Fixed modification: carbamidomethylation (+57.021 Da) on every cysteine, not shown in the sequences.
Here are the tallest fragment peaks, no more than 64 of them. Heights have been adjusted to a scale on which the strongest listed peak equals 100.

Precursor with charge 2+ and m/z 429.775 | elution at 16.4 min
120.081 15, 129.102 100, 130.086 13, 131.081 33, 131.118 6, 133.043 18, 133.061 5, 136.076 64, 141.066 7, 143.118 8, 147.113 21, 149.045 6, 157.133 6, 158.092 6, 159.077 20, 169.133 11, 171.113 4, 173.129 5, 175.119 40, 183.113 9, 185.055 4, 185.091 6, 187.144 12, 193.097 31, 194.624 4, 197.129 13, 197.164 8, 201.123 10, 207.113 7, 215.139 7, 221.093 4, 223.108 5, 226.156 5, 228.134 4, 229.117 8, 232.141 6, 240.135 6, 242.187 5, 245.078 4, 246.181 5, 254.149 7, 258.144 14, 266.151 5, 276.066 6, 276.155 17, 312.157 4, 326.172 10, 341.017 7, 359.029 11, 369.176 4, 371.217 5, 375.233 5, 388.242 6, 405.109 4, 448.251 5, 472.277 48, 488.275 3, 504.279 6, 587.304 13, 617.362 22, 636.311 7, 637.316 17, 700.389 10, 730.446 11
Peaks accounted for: 175.12 -> y1 +R, 375.23 -> y3 +SL, 504.28 -> y4 +E, 617.36 -> y5 +L, 730.45 -> y6 +L, 242.19 -> b2 +KL, 158.09 -> y1-17
Putative peptide: KLLESLR
How sure: tentative, 40%
Other candidates: KLIESLR (tentative, 40%)
Leucine and isoleucine cannot be told apart here.
Precursor neutral mass: 857.535 Da

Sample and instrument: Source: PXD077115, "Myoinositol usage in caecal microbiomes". Taxon: Gallus gallus. The study asks how gut bacteria of laying hens use myo-inositol, using anaerobic enrichment cultures from ileal and caecal digesta of three hens grown in minimal medium without myo-inositol, with unlabelled myo-inositol or with 13C-labelled myo-inositol. Cultures were sampled over a 36 h time course for metaproteomics with protein stable-isotope probing and 13C-NMR metabolomics. Sample details: material: enrichment culture cell pellet from caecal digesta; treatment: 13C-labelled myo-inositol, 1 mM; dose: 1 mM; time: 8 hour incubation; medium: anaerobic minimal medium, 39 °C. The proteins were cleaved with trypsin. These are HCD spectra acquired on Q Exactive HF.